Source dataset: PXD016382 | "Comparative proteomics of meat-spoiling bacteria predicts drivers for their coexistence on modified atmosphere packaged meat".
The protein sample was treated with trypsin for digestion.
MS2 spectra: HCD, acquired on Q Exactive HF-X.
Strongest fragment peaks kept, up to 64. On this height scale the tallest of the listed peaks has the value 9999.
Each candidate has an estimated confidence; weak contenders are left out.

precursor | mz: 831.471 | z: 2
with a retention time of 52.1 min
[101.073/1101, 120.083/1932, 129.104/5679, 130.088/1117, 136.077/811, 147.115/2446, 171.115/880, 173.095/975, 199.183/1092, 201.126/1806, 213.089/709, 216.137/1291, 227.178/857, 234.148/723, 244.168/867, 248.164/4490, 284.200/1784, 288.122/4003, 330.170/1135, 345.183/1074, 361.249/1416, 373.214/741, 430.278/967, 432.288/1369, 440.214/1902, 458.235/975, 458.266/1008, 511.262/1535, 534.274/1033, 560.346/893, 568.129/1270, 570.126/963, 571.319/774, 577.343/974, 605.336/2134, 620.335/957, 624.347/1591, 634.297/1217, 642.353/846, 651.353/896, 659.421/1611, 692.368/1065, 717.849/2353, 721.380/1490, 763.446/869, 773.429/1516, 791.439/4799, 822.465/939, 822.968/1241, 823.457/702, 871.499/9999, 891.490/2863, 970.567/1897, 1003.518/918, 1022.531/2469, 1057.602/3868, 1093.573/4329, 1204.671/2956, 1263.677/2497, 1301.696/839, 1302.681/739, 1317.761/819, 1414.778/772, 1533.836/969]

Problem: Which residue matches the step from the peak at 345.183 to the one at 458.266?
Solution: The peaks are 113.083 apart, matching leucine or isoleucine (L/I) with residue mass 113.084.

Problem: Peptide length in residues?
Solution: Number of residues: 15.

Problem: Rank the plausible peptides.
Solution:
1) KSELFSVPDVQAITK (prob. 99%)

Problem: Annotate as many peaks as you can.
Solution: 101.073 is imm. Q; 120.083 is imm. F; 129.104 is y(1)-H2O; 130.088 is y(1)-NH3; 147.115 is y(1); 213.089 is internal PD; 216.137 is b(2); 248.164 is y(2); 330.170 is internal SEL; 345.183 is b(3); 361.249 is y(3); 432.288 is y(4); 458.266 is b(4); 560.346 is y(5); 577.343 is a(5); 605.336 is b(5); 624.347 is internal PDVQAI; 651.353 is b(12)²⁺; 659.421 is y(6); 692.368 is b(6); 763.446 is a(7); 773.429 is b(7)-H2O; 791.439 is b(7); 822.465 is precursor-H2O²⁺; 822.968 is precursor-H2O²⁺ M+1; 871.499 is y(8); 970.567 is y(9); 1003.518 is b(9); 1057.602 is y(10); 1204.671 is y(11); 1301.696 is b(12); 1317.761 is y(12); 1414.778 is b(13); 1533.836 is y(14)

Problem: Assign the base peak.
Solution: The signal at m/z 871.499 is annotated y(8): the last 8 residues (PDVQAITK), charge 1+.

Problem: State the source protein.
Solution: Class I SAM-dependent RNA methyltransferase (KII88_07510, A0AB35G0R3, Leuconostoc gelidum), residues 101 to 115; the same sequence is also encoded elsewhere (other genes: 1).